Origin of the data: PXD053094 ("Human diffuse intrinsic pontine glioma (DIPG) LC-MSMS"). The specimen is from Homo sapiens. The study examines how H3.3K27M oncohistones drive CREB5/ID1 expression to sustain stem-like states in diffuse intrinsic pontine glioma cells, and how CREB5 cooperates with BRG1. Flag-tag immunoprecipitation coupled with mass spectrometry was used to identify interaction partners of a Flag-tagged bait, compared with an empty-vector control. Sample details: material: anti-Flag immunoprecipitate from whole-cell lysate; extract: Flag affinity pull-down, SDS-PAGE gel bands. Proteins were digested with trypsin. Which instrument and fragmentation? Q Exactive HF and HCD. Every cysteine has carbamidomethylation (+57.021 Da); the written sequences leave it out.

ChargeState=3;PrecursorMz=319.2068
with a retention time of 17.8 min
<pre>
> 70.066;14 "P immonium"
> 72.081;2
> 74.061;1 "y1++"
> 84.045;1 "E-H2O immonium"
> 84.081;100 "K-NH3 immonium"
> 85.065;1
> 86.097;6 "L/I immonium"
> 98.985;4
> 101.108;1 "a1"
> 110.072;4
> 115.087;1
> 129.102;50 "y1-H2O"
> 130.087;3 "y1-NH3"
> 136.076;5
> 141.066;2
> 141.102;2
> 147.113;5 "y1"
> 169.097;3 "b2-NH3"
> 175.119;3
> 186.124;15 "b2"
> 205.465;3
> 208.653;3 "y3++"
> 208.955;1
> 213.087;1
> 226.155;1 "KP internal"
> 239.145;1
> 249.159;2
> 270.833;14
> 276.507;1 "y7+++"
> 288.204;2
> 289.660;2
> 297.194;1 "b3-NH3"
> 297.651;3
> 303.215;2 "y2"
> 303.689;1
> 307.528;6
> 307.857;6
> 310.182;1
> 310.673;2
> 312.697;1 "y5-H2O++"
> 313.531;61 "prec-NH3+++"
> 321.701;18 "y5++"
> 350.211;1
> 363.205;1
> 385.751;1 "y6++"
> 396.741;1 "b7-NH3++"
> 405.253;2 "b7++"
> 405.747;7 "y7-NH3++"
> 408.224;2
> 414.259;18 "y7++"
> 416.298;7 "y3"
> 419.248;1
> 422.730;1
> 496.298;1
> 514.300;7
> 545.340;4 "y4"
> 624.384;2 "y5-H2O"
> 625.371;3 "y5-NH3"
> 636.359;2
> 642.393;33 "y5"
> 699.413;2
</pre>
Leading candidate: KGKPELRK
Est. probability: 0.99
Competing matches: none
Modified residues: none | Formula: C42H78N14O11 | Theoretical neutral mass: 954.5974 Da | Neutral mass: 954.599 Da | Residues whose order the peaks leave open: none